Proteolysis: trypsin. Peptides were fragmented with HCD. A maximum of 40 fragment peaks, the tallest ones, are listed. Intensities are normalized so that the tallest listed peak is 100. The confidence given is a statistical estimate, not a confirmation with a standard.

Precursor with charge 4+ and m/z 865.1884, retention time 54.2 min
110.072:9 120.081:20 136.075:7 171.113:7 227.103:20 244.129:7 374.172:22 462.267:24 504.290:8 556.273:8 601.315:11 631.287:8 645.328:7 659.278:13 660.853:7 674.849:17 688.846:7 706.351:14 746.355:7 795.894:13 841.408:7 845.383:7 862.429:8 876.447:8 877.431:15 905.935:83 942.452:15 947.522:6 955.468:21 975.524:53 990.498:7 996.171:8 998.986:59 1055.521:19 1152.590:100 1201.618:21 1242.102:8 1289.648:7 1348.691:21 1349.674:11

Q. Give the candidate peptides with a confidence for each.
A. LGVSDPIHGVPEFISVGYVDSHPITTYDSVTR, probability 0.99

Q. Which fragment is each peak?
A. 110.072: imm(H) | 120.081: imm(F) | 136.075: imm(Y) | 171.113: b2 | 227.103: int PE | 244.129: int GVS | 374.172: int PEF | 462.267: y4 | 504.290: int PIHGV | 601.315: b12++ | 645.328: y11++ | 674.849: b13++ | 688.846: y12++ | 746.355: y13++ | 795.894: y14++ | 841.408: y7 | 877.431: y15++ | 905.935: y16++ | 942.452: y8 | 955.468: y17++ | 975.524: b10 | 996.171: y27+++ | 998.986: y18++ | 1152.590: y10 | 1201.618: b12 | 1242.102: y22++ | 1289.648: y11 | 1348.691: b13

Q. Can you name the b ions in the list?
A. b2, b10, b12 and b13.

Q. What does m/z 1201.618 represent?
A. Peak at m/z 1201.618, assigned b12: the first 12 residues (LGVSDPIHGVPE), charge 1+.

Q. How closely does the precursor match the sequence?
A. We calculate m/z 865.1873, so the error is +1.3 ppm.